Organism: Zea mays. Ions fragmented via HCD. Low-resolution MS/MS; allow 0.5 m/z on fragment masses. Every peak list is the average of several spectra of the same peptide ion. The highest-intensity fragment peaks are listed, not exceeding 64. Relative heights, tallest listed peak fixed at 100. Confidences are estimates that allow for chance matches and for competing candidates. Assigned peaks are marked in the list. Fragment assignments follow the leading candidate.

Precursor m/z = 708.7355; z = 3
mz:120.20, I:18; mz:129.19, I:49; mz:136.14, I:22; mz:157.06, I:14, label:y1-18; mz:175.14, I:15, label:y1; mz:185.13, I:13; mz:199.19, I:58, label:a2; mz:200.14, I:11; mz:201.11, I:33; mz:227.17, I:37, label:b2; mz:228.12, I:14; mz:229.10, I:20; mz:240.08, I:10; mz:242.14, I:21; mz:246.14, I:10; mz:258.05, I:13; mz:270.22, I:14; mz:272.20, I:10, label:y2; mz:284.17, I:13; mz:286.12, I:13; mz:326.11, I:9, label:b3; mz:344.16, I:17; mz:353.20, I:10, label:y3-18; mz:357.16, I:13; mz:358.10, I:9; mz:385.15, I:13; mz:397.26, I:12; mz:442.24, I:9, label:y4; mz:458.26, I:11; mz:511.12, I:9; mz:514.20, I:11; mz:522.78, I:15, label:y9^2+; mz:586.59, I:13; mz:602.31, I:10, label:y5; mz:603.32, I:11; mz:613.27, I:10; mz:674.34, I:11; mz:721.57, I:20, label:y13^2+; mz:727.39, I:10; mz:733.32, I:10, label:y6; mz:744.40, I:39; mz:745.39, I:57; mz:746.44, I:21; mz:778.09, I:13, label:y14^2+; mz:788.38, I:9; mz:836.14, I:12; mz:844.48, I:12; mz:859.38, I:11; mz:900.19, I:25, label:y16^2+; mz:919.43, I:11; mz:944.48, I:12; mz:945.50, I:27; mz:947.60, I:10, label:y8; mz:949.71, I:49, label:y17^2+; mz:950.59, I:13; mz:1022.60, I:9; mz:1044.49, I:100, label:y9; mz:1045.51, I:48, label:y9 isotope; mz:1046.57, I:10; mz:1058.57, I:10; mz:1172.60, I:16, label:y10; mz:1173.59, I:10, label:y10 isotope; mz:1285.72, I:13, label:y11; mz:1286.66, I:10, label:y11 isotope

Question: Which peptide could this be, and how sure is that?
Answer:
* LLVEDIGVLKPTIMC[Carbamidomethyl]AVPR (near certain)

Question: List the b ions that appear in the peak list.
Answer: b2 and b3.

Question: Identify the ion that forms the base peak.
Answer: m/z 1044.49 represents y9, namely the last 9 residues (PTIMCAVPR), charge 1+.

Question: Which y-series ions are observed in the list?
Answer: y1, y2, y4, y5, y6, y8, y9, y10, y11, y13, y14, y16 and y17.

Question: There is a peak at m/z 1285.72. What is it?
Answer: m/z: 1285.72 | Ion: y11 | Description: the last 11 residues (LKPTIMCAVPR), charge 1+